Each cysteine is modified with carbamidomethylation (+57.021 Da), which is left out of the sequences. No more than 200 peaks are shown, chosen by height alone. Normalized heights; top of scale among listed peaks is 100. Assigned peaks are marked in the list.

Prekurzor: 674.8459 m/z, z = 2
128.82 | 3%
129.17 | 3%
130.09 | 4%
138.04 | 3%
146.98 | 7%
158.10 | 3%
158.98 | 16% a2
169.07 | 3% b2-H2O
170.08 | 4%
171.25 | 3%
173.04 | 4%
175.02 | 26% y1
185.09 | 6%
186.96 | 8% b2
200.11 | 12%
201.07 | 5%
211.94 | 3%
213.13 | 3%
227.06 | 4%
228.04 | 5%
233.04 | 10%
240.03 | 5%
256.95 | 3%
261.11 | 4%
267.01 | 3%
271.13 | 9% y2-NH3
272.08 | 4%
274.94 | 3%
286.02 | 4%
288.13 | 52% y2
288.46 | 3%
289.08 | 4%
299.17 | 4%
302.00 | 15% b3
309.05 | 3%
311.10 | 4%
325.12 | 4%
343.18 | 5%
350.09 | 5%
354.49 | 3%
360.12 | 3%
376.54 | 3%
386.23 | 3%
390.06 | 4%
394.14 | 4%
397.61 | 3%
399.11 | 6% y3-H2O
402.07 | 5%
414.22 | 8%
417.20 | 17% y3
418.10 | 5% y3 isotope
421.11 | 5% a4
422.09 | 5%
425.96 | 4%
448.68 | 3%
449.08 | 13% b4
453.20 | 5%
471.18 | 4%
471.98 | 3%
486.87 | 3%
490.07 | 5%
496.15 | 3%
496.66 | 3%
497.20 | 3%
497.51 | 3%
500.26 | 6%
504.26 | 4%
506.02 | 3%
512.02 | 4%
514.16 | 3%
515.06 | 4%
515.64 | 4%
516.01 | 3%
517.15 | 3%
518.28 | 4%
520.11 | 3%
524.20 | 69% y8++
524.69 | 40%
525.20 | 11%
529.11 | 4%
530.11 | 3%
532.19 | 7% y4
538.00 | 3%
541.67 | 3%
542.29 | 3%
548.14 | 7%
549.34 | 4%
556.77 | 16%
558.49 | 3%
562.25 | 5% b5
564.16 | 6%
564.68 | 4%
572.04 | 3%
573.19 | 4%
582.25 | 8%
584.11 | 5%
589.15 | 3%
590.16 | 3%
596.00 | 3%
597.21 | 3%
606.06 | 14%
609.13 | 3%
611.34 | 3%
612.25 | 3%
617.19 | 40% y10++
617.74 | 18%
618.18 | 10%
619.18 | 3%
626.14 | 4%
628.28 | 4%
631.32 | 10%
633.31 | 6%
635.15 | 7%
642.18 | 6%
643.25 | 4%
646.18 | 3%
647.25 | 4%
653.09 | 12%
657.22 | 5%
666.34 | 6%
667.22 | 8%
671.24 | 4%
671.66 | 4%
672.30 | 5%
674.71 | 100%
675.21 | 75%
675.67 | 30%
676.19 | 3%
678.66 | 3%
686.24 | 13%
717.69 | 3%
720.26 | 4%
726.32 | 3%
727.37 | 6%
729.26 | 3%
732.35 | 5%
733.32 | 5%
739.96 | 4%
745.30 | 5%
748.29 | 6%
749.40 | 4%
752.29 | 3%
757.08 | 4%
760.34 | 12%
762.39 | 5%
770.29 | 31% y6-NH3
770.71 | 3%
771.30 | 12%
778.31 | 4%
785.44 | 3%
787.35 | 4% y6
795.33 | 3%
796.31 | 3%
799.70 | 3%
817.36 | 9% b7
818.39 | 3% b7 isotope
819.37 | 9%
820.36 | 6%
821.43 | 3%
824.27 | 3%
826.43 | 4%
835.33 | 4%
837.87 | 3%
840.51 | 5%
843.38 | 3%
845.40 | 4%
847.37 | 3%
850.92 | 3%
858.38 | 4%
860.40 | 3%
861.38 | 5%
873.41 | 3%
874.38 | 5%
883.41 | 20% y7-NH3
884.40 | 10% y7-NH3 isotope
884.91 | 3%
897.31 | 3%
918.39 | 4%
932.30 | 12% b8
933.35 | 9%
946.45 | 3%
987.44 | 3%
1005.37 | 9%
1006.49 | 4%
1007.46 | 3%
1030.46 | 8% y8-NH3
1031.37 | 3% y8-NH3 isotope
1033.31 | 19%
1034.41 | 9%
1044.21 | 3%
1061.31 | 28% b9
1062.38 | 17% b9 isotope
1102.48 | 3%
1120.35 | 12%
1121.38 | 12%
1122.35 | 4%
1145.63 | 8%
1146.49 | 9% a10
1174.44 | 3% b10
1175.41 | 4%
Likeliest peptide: DADFIVRDEIR (confident, 99%)
Modified residues: none
Mass error: -0.8 ppm
Bonds covered: 9 of 10
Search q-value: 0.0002
Source protein: GMP synthase [glutamine-hydrolyzing] (guaA, Q117L8)
Location: 476-486
Organism: Trichodesmium erythraeum
Precursor neutral mass: 1347.677 Da

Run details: Taxon: Trichodesmium erythraeum IMS101. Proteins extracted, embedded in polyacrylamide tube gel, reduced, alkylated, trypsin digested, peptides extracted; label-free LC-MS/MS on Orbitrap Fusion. Sample details: strain: IMS101. Enzyme: trypsin. Note that the instrument was Orbitrap Fusion. Expect fragment mass errors of up to 0.5 m/z.